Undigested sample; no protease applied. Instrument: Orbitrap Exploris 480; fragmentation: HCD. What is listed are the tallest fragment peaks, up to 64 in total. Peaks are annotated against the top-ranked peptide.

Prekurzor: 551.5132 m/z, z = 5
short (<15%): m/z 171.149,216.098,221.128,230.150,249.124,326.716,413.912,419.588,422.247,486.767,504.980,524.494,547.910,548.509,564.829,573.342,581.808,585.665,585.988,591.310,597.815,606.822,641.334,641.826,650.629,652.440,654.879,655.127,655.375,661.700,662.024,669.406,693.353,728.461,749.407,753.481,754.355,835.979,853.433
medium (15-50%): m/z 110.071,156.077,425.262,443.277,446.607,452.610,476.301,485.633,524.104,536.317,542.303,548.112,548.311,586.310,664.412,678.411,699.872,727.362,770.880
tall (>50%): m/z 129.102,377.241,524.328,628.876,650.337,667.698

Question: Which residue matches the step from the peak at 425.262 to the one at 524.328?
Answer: Measured gap 99.066 versus residue mass 99.068: a match to valine (V).

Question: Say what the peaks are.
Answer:
m/z 156.08: y1 +H
m/z 425.26: y3 +LR
m/z 524.33: y4 +V
m/z 326.72: y5(2+) +K
m/z 753.48: y6 +T
m/z 377.24: y6(2+)
m/z 542.30: y9(2+) +TND
m/z 606.82: y10(2+) +E
m/z 650.34: y11(2+) +S
m/z 699.87: y12(2+) +V
m/z 749.41: y13(2+) +V
m/z 230.15: b2 +KT
m/z 536.32: b9(2+)
m/z 564.83: b10(2+) +G
m/z 628.88: b11(2+) +K
m/z 419.59: b11(3+)
m/z 678.41: b12(2+) +V
m/z 452.61: b12(3+)
m/z 485.63: b13(3+) +V
m/z 835.98: b15(2+) +SE
m/z 667.70: b18(3+) +TND
m/z 597.82: y10-H2O(2+)
m/z 641.33: y11-H2O(2+)
m/z 641.83: y11-NH3(2+)
m/z 669.41: b12-H2O(2+)
m/z 547.91: precursor-H2O(5+)
m/z 548.11: precursor-NH3(5+)
m/z 216.10: TN internal
m/z 110.07: immonium H
m/z 548.31: precursor-NH3(5+) isotope
m/z 548.51: precursor-NH3(5+) 2nd isotope

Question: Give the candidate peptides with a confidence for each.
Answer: KTTTRRIVDGKVVSETNDTKVLRH
Confidence: 0.99

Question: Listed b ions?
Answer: b2, b9, b10, b11, b12, b13, b15 and b18.

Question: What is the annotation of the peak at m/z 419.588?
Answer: m/z 419.588 represents b11(3+), namely the first 11 residues (KTTTRRIVDGK), charge 3+.

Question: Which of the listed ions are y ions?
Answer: y1, y3, y4, y5, y6, y9, y10, y11, y12 and y13.